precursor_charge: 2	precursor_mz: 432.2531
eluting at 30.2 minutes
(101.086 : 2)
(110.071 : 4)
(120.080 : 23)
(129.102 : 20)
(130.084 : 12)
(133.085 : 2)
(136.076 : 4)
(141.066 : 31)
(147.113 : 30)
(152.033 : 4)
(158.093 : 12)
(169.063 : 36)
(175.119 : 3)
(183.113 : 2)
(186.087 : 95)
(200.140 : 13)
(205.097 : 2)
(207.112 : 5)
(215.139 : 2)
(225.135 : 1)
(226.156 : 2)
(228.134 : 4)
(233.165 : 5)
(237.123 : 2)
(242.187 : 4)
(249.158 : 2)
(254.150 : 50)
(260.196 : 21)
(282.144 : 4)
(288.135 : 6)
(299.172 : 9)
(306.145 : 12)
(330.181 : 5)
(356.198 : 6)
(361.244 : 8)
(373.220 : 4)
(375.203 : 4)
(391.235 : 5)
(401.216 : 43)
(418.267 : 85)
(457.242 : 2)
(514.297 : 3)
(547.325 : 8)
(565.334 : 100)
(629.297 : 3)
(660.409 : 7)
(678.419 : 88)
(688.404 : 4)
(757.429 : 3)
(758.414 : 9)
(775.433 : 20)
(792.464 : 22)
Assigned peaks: 120.080: F immonium | 129.102: y1-H2O | 147.113: y1 | 158.093: a2 | 169.063: b2-NH3 | 186.087: b2 | 200.140: int NL-CO | 205.097: int FG | 215.139: int TL | 228.134: int NL | 242.187: y2-H2O | 260.196: y2 | 282.144: b3-NH3 | 288.135: int FGT-H2O | 299.172: b3 | 306.145: int FGT | 361.244: y3 | 375.203: int NLF | 418.267: y4 | 547.325: y5-H2O | 565.334: y5 | 660.409: y6-H2O | 678.419: y6 | 775.433: y7-NH3 | 792.464: y7
Candidate: ANLFGTLK
Match probability: 99%
Mods: none; Formula: C40H66N10O11; Observed mass: 862.492 Da; Order not shown by the fragments: none

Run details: Proteolytic enzyme: trypsin.